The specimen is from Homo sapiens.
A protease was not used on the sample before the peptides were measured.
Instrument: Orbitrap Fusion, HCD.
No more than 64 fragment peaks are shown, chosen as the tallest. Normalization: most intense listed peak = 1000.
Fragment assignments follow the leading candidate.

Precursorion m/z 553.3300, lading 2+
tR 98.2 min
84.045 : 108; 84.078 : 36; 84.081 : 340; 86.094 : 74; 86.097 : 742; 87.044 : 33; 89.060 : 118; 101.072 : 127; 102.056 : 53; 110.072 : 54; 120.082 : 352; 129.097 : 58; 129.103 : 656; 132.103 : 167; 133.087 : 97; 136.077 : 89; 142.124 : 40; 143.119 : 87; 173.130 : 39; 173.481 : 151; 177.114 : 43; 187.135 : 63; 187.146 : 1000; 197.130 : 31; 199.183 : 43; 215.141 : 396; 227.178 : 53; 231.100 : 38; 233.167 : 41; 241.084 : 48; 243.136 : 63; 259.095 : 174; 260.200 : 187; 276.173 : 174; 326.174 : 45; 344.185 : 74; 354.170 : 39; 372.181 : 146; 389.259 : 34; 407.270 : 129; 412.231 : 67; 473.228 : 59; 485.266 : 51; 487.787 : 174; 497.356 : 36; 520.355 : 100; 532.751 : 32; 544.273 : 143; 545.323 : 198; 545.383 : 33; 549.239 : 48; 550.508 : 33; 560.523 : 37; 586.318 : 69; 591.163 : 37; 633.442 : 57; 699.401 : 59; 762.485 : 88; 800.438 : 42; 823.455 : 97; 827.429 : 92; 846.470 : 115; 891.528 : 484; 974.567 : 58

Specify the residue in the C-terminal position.
Leucine or isoleucine, L/I.

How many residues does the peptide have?
Number of residues: 9.

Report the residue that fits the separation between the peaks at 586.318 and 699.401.
Gap: 113.083 | Match: leucine or isoleucine (L/I) | Residue mass: 113.084

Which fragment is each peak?
132.103 is y1+; 260.200 is y2+; 407.270 is y3+; 520.355 is y4+; 633.442 is y5+; 762.485 is y6+; 891.528 is y7+; 215.141 is b2+; 344.185 is b3+; 473.228 is b4+; 586.318 is b5+; 699.401 is b6+; 846.470 is b7+; 974.567 is b8+; 487.787 is b8++; 389.259 is y3-H2O+; 197.130 is b2-H2O+; 326.174 is b3-H2O+; 187.146 is a2+; 199.183 is internal II-CO; 227.178 is internal II; 231.100 is internal EE-CO; 241.084 is internal EE-H2O; 243.136 is internal LE; 259.095 is internal EE; 276.173 is internal FK; 354.170 is internal LEE-H2O; 372.181 is internal LEE; 485.266 is internal LEEI; 84.045 is imm E-H2O; 84.081 is imm K-NH3; 86.097 is imm L/I; 102.056 is imm E; 120.082 is imm F

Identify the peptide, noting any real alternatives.
TLEEIIFKL
Est. probability: 99%

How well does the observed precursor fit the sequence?
The calculated m/z comes out at 553.3288, for an error of +2.2 ppm.

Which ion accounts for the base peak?
Peak at m/z 187.146, assigned a2+: the first 2 residues (TL), charge 1+, minus CO.

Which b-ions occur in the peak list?
b2, b3, b4, b5, b6, b7 and b8.

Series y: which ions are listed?
y1, y2, y3, y4, y5, y6 and y7.